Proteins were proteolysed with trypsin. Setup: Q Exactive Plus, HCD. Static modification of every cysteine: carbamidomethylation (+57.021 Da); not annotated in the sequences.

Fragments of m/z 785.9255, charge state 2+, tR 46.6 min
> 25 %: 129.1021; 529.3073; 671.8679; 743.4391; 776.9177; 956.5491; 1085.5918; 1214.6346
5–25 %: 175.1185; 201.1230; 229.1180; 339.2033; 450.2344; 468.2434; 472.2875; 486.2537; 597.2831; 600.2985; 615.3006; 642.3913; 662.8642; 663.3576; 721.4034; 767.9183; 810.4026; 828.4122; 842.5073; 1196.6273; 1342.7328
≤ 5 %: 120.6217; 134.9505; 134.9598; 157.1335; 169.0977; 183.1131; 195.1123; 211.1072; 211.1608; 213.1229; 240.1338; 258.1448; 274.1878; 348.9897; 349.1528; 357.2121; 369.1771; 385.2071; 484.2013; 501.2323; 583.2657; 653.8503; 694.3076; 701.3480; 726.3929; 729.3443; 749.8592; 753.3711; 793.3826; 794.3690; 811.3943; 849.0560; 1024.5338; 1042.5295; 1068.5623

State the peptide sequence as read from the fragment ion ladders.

Taking the precursor at m/z 785.9255 with its charge of 2+, we get a neutral mass of 1569.836 Da.

Series: y; read from: C-terminus; start: water plus a proton (19.018):
y1 175.1185: +156.1007 = R
y2 274.1878: +99.0693 = V
y4 472.2875: +198.0997 = maybe P + T; order not shown
y5 529.3073: +57.0198 = G
y6 642.3913: +113.0840 = L/I
y7 743.4391: +101.0478 = T
y8 842.5073: +99.0682 = V
y9 956.5491: +114.0418 = N
y10 1085.5918: +129.0427 = E
y11 1214.6346: +129.0428 = E
y12 1342.7328: +128.0982 = K
Delta (MH+ - last y): 228.11 = maybe D + L/I, or E + V, or M + P; order not shown

Start at 1.007 (a proton) and follow the b series from the N-terminus:
b2 229.1180: +228.1107 = maybe D + L/I, or E + V, or M + P; order not shown
b3 357.2121: +128.0941 = K
b4 486.2537: +129.0416 = E
b5 615.3006: +129.0469 = E
b6 729.3443: +114.0437 = N
b7 828.4122: +99.0679 = V
b9 1042.5295: +214.1173 = maybe L/I + T; order not shown

What the steps support is <228.1107>KEENVTLG<198.0997>VR; they leave the rest open. I and L are not distinguished.

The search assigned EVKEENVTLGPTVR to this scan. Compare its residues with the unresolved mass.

- EV: calculated 228.111, observed 228.1107
- PT: calculated 198.100, observed 198.0997
The whole peptide comes to 1569.836 Da, against 1569.836 measured.

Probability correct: 99%
Interpreted peaks:
- y(1), 175.1185
- y(2), 274.1878
- y(4), 472.2875
- y(5), 529.3073
- y(6), 642.3913
- y(7), 743.4391
- y(8), 842.5073
- y(9), 956.5491
- y(10), 1085.5918
- y(11), 1214.6346
- y(12), 1342.7328
- y(12)^2, 671.8679
- y(13)^2, 721.4034
- b(2), 229.1180
- b(3), 357.2121
- b(4), 486.2537
- b(5), 615.3006
- b(6), 729.3443
- b(7), 828.4122
- b(9), 1042.5295
- y(10)-17, 1068.5623
- y(12)-18^2, 662.8642
- y(12)-17^2, 663.3576
- b(2)-18, 211.1072
- b(3)-18, 339.2033
- b(4)-18, 468.2434
- b(5)-18, 597.2831
- b(7)-18, 810.4026
- b(9)-18, 1024.5338
- a(2), 201.1230
- a(6), 701.3480
- parent-18^2, 776.9177
- internal-KE-18, 240.1338
- internal-KE, 258.1448
- internal-KEEN, 501.2323